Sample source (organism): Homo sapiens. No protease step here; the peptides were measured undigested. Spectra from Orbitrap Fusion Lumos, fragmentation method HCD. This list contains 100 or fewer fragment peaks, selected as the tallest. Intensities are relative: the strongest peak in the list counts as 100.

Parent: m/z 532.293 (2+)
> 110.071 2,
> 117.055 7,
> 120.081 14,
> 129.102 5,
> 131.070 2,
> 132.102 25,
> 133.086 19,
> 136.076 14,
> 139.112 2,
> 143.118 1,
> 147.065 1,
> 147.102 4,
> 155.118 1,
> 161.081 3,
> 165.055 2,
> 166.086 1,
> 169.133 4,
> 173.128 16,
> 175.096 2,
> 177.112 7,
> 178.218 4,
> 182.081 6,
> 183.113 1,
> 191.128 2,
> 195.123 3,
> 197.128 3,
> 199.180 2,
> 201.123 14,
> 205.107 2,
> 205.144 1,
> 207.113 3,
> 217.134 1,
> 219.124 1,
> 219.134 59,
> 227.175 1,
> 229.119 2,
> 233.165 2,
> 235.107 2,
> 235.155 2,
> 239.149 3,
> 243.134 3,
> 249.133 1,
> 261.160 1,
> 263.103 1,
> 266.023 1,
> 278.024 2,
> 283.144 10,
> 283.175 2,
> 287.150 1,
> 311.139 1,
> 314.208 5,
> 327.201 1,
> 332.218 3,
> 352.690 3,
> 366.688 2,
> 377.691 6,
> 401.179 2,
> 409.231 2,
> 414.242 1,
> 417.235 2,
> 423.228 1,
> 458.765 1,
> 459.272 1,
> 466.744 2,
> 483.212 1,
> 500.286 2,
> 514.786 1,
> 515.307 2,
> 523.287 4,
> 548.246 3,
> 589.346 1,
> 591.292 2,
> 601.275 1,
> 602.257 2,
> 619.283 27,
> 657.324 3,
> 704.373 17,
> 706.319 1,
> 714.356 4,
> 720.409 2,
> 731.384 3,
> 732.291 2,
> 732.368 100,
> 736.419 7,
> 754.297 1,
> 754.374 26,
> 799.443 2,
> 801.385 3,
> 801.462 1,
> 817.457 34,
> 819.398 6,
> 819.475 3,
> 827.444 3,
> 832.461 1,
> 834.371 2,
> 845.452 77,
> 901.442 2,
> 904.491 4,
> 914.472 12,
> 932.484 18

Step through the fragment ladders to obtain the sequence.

From precursor m/z 532.293 and charge 2+, the neutral mass comes to 1062.571 Da.

Starting from water plus a proton (19.018), the y series reads from the C-terminus:
y1 132.102: +113.084 = L/I
y2 219.134: +87.032 = S
y3 332.218: +113.084 = L/I
Beyond the last y ion, up to the whole peptide (MH+): 731.36 = an unassigned stretch

From the N-terminus, the b series, with one proton (1.007) as its origin:
b(n) 401.179: +400.172 = an unassigned stretch
b(n) 548.246: +147.067 = F
b(n) 619.283: +71.037 = A
b(n) 732.368: +113.085 = L/I
b(n) 845.452: +113.084 = L/I
b(n) 932.484: +87.032 = S
Gap from the last b ion to MH+ - H2O: 113.08 = L/I

Together the steps give <400.172>FALLSL, with each open stretch written as its mass. Leu and Ile weigh the same, so both are written L.

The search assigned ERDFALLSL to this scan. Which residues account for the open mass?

The gap of 400.172 is ERD, calculated 400.171.
The whole peptide comes to 1062.571 Da, against 1062.571 measured.

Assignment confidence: secure
Annotation: b6 = 732.368, b7 = 845.452, y2 = 219.134, a7 = 817.457, b5 = 619.283, y1 = 132.102, b8 = 932.484, a6 = 704.373, y2-H2O = 201.123, Imm-F = 120.081, b8-H2O = 914.472, y3-H2O = 314.208, a8 = 904.491, precursor-H2O²⁺ = 523.287, b6-H2O = 714.356, y3 = 332.218, b4 = 548.246, b7-H2O = 827.444, b3 = 401.179, a5 = 591.292, b8²⁺ = 466.744, b6²⁺ = 366.688, int. DF-CO = 235.107, b5-NH3 = 602.257, int. LL-CO = 199.180, y8-H2O²⁺ = 458.765, b5-H2O = 601.275, int. LL = 227.175, int. DF = 263.103, b7²⁺ = 423.228